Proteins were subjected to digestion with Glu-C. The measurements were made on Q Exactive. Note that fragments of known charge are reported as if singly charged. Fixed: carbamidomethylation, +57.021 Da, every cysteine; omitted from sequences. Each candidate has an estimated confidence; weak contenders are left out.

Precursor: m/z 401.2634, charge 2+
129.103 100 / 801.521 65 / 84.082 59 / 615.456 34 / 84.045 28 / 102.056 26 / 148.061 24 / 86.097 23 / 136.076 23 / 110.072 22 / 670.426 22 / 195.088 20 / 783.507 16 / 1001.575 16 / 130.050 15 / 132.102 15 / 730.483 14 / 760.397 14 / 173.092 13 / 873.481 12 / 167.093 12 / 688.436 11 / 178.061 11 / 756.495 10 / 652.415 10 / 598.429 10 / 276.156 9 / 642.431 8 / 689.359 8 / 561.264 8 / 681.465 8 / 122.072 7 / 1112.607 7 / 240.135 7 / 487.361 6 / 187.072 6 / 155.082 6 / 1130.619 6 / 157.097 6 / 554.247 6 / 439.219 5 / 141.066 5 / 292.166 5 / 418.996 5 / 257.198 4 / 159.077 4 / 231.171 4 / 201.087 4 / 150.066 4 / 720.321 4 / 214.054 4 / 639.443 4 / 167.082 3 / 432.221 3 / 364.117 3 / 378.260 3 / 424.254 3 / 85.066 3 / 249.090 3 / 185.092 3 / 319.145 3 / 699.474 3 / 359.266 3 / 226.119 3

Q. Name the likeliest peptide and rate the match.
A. ADKKKVL (prob. 0.99)

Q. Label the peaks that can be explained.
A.
801.52,parent
84.08,imm K-NH3
615.46,y5
86.10,imm L/I
670.43,b6
132.10,y1
730.48,y6
652.42,b6-H2O
598.43,y5-NH3
642.43,a6
487.36,y4
187.07,b2
159.08,a2
231.17,y2
359.27,y3

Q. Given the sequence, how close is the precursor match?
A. The theoretical m/z is 401.2633, which gives an error of +0.3 ppm.

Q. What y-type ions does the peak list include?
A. y1, y2, y3, y4, y5 and y6.

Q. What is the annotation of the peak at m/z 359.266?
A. That peak, m/z 359.266, is y3: the last 3 residues (KVL), charge 1+.